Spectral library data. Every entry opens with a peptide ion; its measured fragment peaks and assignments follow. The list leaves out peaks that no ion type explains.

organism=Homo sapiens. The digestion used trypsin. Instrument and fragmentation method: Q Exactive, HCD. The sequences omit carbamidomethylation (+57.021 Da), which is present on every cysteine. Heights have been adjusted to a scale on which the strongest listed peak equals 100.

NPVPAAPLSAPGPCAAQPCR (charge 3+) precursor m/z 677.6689
169.097: 10 = internal PA;
175.118: 25 = y(1);
211.143: 7 = internal PL;
212.102: 6 = b(2);
240.134: 8 = internal PAA;
252.134: 8 = internal PGP;
280.166: 12 = internal PLS-H2O;
294.142: 11 = b(3)-NH3;
298.177: 12 = internal PLS;
311.172: 42 = b(3);
369.215: 7 = internal APLS;
432.202: 45 = y(3);
450.271: 9 = internal PAAPL;
480.214: 28 = y(8)^2;
533.281: 7 = b(6)-NH3;
550.299: 38 = b(6);
557.249: 100 = y(10)^2;
631.299: 33 = y(5);
702.332: 47 = y(6);
847.458: 9 = b(9);
862.372: 29 = y(7);
901.432: 11 = y(18)-H2O^2;
918.511: 11 = b(10);
959.417: 33 = y(8);
1016.430: 56 = y(9);
1113.490: 81 = y(10)
How sure: very strong, 99%

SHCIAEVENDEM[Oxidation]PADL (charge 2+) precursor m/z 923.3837
141.101: 12 = internal PA-CO;
169.095: 13 = internal PA;
225.097: 20 = b(2);
247.128: 15 = y(2);
284.124: 91 = internal PAD;
385.128: 23 = b(3);
415.216: 100 = y(4);
698.290: 23 = b(6);
797.361: 45 = b(7);
1155.477: 17 = b(10);
1284.503: 19 = b(11);
1431.542: 55 = b(12)
How sure: very strong, 99%